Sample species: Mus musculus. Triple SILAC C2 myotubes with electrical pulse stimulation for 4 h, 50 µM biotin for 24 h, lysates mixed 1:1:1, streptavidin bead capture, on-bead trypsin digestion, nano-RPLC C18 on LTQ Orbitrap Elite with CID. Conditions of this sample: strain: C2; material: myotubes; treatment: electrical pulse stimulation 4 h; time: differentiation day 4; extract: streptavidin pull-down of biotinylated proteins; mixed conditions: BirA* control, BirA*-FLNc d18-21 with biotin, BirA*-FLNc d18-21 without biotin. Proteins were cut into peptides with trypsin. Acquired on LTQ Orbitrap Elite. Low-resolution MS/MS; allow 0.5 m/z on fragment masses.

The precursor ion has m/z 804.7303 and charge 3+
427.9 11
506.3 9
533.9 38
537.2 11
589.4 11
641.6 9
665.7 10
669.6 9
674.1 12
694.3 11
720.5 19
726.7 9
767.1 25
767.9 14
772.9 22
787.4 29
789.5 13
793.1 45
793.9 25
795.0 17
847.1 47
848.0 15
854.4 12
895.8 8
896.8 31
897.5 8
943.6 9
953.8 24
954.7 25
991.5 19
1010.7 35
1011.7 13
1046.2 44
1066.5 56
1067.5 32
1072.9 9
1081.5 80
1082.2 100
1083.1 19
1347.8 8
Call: LHAALDVSPGLGSQPDTSESHQR[+10.0083] (0.99)
Modifications: a heavy SILAC label on R23 | Elemental formula: C94[13C]6H160N28[15N]4O37 | Theoretical neutral mass: 2411.1705 Da | Matched intensity: 57% | Bonds covered: 13 of 22 | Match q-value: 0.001 | Species: Mus musculus
Assignments: 427.9 [y7^2 or y11^3], 506.3 [b5], 533.9 [y9^2], 537.2 [y4], 641.6 [y11^2], 669.6 [y12^2], 674.1 [b14^2 or y19^3], 720.5 [b7], 726.7 [y13^2], 767.1 [y22^3], 789.5 [b8-H2O], 847.1 [y16^2], 854.4 [y7], 896.8 [y17^2], 943.6 [b10-H2O], 953.8 [y18^2], 1010.7 [y19^2], 1046.2 [y20^2], 1066.5 [y9], 1067.5 [y9+i], 1081.5 [y21^2]